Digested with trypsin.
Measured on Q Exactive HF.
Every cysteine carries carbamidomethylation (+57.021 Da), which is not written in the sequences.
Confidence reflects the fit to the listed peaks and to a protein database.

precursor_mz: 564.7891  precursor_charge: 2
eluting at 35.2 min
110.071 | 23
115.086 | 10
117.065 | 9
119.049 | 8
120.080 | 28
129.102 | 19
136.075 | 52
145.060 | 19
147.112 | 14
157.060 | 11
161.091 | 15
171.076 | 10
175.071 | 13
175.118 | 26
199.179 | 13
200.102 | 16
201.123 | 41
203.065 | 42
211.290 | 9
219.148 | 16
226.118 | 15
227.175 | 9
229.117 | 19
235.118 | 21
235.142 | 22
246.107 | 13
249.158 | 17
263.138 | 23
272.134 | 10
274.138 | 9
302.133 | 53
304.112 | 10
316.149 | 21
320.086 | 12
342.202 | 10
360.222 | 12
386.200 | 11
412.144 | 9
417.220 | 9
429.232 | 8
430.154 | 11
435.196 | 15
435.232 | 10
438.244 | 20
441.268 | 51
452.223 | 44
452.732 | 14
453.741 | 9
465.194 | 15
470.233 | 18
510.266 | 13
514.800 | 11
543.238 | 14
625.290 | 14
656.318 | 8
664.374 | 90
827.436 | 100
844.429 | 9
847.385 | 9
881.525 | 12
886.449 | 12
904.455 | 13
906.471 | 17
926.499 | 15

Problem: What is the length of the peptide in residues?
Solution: It contains 9 residues.

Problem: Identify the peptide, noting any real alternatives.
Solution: SDVYVIYNR (confidence 99%)

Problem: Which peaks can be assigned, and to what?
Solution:
immonium Y: 136.075
a2: 175.071
y1: 175.118
b2: 203.065
y2-NH3: 272.134
a3: 274.138
b3: 302.133
y3-NH3: 435.196
y3: 452.223
b4: 465.194
y5: 664.374
y6: 827.436
y7: 926.499

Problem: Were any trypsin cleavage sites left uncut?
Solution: No.